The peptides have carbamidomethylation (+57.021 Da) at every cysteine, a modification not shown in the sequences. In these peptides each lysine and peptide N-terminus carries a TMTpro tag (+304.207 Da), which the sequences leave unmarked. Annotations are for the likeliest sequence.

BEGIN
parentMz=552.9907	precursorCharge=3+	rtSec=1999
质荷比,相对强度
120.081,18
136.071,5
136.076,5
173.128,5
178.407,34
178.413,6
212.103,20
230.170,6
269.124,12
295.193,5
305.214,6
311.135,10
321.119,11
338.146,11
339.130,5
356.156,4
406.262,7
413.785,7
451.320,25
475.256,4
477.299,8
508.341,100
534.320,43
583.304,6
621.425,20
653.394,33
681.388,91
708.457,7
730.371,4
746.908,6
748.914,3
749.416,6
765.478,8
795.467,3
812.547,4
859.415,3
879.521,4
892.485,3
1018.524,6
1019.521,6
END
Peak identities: 508.341 y2 | 681.388 b4 | 534.320 b3 | 653.394 a4 | 451.320 y1 | 621.425 y3 | 212.103 internal PN | 120.081 imm. F | 269.124 internal PNG | 477.299 b2 | 765.478 y5 | 708.457 y4 | 406.262 b1 | 1019.521 b8-H2O+i | 1018.524 b8-H2O | 305.214 intact tag | 879.521 y6 | 356.156 internal PNGS | 892.485 b6
Proposed peptides:
* TAGFPNGSLGK: 99%
Modified residues: only the fixed ones; Monoisotopic mass: 1655.9492 Da; Protein: G-protein coupled receptor family C group 5 member B (GPRC5B, Q9NZH0); Organism: Homo sapiens; Neutral mass: 1655.950 Da; Order not fixed by the main ion series: none

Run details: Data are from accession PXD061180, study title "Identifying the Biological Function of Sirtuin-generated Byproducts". Source species: Homo sapiens. Sample conditions: strain: HCT116; material: cell lysate; extract: soluble fraction after 48-58 °C heat gradient; multiplexed treatments: water control, O-acetyl-ADP-ribose, ADP-ribose, nicotinamide, NAD, AMP (1 mM each). Protein cleavage by trypsin. Recorded with HCD fragmentation (instrument: Orbitrap Fusion Lumos).